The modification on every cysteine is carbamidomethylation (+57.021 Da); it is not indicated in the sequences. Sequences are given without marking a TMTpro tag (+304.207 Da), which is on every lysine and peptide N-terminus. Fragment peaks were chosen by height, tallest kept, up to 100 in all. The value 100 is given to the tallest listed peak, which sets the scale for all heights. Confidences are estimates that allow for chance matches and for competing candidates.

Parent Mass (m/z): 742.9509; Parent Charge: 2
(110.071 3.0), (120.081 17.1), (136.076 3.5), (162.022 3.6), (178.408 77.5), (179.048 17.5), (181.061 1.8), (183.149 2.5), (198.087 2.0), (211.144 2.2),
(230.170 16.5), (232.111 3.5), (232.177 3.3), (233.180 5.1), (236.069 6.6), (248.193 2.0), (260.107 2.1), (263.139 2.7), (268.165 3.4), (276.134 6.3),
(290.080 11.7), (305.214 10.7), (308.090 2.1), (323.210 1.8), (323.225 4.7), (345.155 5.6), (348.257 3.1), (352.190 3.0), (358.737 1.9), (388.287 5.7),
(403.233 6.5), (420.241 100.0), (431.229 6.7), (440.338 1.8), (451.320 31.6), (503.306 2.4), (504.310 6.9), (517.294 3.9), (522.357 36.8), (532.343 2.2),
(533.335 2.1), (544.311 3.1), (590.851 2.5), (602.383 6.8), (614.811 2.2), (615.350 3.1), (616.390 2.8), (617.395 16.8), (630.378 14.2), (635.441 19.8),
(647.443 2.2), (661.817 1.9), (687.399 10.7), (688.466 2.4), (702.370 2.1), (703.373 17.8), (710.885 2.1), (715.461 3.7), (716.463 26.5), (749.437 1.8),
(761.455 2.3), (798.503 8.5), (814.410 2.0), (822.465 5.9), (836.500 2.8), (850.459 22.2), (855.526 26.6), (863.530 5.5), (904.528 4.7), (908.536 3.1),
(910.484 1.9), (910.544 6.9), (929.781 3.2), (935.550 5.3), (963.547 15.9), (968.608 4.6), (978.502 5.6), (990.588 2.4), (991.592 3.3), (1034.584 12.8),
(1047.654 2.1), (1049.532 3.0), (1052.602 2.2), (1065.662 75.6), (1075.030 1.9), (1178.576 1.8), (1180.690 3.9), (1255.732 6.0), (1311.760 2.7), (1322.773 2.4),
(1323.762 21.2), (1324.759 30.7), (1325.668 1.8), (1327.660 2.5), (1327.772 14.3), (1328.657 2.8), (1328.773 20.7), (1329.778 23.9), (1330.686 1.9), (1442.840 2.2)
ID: DPLGYIAK (almost certain, 99%)
Precursor error: -1.6 ppm
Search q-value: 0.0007
Measured neutral mass: 1483.887 Da
Labelled peaks: b1 420.24, y7 1065.66, y2 522.36, y1 451.32, y5 855.53, b5 850.46, y3 635.44, b6 963.55, b3 630.38, b7 1034.58, b4 687.40, cleaved tag 305.21, y4 798.50, a3 602.38, PLGY internal 431.23, a5 822.47, a6 935.55, y6 968.61, b2 517.29, imm. Y 136.08, PLG internal 268.17, PLGYI internal 544.31, PLGYIA internal 615.35, PL-CO internal 183.15, PL internal 211.14, y7^2+ 533.34

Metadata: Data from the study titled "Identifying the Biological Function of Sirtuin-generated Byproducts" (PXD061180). Taxon: Homo sapiens. Sample details: strain: HCT116; material: cell lysate; extract: soluble fraction after 48-58 °C heat gradient; multiplexed treatments: water control, O-acetyl-ADP-ribose, ADP-ribose, nicotinamide, NAD, AMP (1 mM each). Proteolysis: trypsin. Precursors were fragmented using HCD; instrument: Orbitrap Fusion Lumos.